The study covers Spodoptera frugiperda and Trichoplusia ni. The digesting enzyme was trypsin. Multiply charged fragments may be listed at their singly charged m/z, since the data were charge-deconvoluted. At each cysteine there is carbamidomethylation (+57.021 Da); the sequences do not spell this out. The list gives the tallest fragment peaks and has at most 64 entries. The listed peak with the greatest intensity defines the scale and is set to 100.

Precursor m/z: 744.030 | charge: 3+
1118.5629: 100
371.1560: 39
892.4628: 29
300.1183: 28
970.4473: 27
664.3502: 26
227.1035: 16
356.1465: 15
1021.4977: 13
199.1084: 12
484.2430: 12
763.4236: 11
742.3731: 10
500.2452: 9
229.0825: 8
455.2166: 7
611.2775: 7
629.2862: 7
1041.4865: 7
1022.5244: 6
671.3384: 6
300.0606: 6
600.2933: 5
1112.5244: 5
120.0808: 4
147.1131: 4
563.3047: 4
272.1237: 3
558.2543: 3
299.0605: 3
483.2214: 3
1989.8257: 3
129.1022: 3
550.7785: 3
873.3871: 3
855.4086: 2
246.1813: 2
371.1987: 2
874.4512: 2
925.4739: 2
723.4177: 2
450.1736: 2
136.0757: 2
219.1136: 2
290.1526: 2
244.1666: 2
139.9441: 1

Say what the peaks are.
[(147.1131, "y_1"), (246.1813, "y_2"), (563.3047, "y_5"), (664.3502, "y_6"), (763.4236, "y_7"), (892.4628, "y_8"), (1021.4977, "y_9"), (1118.5629, "y_10"), (229.0825, "b_2"), (300.1183, "b_3"), (371.1560, "b_4"), (484.2430, "b_5"), (371.1987, "b_7^2"), (970.4473, "b_9"), (1041.4865, "b_10"), (1112.5244, "b_11"), (129.1022, "y_1-H2O"), (874.4512, "y_8-H2O"), (550.7785, "y_10-H2O^2"), (272.1237, "a_3"), (199.1084, "internal PE-CO"), (227.1035, "internal PE"), (356.1465, "internal PEE"), (455.2166, "internal PEEV")]

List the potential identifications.
(ac)-ADAAIEKNDAAPEEVTSTEVK, probability 99%

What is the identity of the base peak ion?
At m/z 1118.5629: y_10, corresponding to the last 10 residues (PEEVTSTEVK), charge 1+.

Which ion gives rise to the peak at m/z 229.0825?
Peak at m/z 229.0825, assigned b_2: the first 2 residues (AD), charge 1+.